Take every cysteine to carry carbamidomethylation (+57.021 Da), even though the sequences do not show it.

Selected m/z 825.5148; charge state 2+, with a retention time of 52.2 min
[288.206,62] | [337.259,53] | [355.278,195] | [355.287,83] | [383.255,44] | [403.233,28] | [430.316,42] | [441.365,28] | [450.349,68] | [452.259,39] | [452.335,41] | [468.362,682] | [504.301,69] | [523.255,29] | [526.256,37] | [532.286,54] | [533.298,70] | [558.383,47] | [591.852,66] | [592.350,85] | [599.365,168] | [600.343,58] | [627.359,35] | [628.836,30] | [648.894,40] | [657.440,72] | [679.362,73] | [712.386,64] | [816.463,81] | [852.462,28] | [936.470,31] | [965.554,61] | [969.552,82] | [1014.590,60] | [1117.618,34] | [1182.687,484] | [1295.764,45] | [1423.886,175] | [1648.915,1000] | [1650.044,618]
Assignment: LLKIPADELVQVIAK
Estimated probability: 0.90
Close rivals: nothing close
Formula: C77H136N18O21; Calculated mass: 1649.0127 Da; Precursor mass error: +1.4 ppm; Bond coverage: 6 of 14; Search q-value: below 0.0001; Measured neutral mass: 1649.015 Da; Residues whose order the peaks leave open: P5-A6, D7-L9, V10-Q11, V12-K15
Peak identities: 430.316 -> y4+ | 657.440 -> y6+ | 1014.590 -> y9+ | 1182.687 -> y11+ | 591.852 -> y11++ | 1295.764 -> y12+ | 1423.886 -> y13+ | 355.278 -> b3+ | 468.362 -> b4+ | 337.259 -> b3-H2O+ | 450.349 -> b4-H2O+ | 1650.044 -> parent+ | 526.256 -> internal-PADEL | 592.350 -> y11++ M+1

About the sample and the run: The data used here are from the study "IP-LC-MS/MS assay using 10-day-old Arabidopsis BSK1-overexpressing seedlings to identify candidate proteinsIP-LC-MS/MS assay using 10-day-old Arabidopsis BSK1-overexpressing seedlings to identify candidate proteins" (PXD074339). Material from Arabidopsis thaliana was analysed. Conditions of this sample: material: seedlings; time: 10 days; extract: anti-GFP immunoprecipitation. Proteins were digested with trypsin. Acquisition details: instrument timsTOF Pro, fragmentation CID.